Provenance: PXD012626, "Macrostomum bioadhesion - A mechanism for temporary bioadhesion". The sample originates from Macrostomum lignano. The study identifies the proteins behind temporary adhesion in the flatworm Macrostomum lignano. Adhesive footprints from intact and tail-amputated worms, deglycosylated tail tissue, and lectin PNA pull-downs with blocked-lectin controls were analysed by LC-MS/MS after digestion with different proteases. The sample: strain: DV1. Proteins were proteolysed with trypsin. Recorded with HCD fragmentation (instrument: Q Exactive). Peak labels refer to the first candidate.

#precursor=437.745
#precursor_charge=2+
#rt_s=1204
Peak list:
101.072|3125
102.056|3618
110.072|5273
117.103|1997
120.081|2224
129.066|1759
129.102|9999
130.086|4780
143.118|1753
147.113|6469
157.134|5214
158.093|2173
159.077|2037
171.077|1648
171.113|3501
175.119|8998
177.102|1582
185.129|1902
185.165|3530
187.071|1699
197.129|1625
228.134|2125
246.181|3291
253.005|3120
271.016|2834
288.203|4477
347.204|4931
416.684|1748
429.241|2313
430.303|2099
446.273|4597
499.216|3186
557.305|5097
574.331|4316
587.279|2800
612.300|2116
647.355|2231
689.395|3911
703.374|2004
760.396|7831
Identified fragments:
175.119: y1
347.204: y3
446.273: y4
574.331: y5
703.374: y6
760.396: y7
171.113: b2
158.093: y1-NH3
429.241: y4-NH3
557.305: y5-NH3
143.118: a2
101.072: immonium Q
102.056: immonium E
Candidate: LGEQVATR selected as M+1 - fairly high
PTMs: none
Molecular formula: C36H64N12O13
Bond coverage: 6 of 7
Residues the ladder does not order: A6-T7